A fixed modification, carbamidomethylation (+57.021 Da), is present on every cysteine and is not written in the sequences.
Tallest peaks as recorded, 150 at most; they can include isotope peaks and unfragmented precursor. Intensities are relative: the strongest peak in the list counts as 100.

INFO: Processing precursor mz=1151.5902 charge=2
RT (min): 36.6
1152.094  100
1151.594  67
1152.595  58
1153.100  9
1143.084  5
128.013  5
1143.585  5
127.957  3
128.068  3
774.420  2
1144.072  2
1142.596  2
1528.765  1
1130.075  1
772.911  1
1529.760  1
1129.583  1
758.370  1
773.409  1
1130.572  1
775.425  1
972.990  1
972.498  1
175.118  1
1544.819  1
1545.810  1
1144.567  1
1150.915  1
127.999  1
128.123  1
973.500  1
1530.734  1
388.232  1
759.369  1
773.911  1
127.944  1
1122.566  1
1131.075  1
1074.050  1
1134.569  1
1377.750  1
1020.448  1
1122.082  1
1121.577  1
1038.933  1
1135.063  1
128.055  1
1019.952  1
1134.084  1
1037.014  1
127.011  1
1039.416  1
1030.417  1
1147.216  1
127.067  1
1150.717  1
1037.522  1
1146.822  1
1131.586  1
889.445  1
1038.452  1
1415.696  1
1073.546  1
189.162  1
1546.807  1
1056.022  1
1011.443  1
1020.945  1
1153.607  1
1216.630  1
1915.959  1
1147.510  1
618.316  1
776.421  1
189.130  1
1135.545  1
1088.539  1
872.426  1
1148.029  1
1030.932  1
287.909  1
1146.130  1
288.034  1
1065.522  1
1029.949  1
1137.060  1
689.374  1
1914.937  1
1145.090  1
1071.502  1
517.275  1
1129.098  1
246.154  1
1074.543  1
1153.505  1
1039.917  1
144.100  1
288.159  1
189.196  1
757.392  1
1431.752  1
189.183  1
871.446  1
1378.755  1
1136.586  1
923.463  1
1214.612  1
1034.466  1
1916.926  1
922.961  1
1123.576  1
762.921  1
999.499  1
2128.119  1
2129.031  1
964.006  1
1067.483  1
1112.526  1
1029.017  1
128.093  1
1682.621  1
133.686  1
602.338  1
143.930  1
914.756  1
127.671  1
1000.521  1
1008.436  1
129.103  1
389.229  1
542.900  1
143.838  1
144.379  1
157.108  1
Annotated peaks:
y1	175.118
y2	246.154
y4	388.232
y5	517.275
y7	774.420
y8	889.445
y10	1088.539
y11	1216.630
y13	1431.752
y14	1544.819
y14(2+)	772.911
y17(2+)	922.961
y18(2+)	972.498
y19(2+)	1037.014
b7	758.370
b8	871.446
b9	999.499
b11	1214.612
b14	1528.765
b17	1914.937
b19(2+)	1029.017
y1-H2O	157.108
y7-NH3	757.392
y8-NH3	872.426
y10-NH3	1071.502
b20-NH3(2+)	1056.022
parent-H2O(2+)	1142.596
parent-NH3(2+)	1143.084
parent(2+)	1151.594
b7+i	759.369
y14(2+)+i	773.409
y14(2+)+2i	773.911
y7+i	775.425
y17(2+)+i	923.463
y19(2+)+i	1037.522
parent-NH3(2+)+i	1143.585
parent(2+)+i	1152.094
parent(2+)+2i	1152.595
parent(2+)+3i	1153.100
b14+i	1529.760
y14+i	1545.810
y14+2i	1546.807
Suggested sequence: TKEVGQDIQSKAQDTREAAAR
Posterior probability: 99%
Modified residues: none; Precursor mass error: -0.6 ppm; Explained intensity: 90%; Neutral mass: 2301.166 Da; Residues whose order the peaks leave open: T1-K2, G5-D7, A12-Q13, T15-R16

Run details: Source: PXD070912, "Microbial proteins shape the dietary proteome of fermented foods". Recorded for this sample: material: tempeh; extract: SDS lysate, S-Trap tryptic peptides. Digestion was done with trypsin. Setup: Orbitrap Exploris 480, HCD.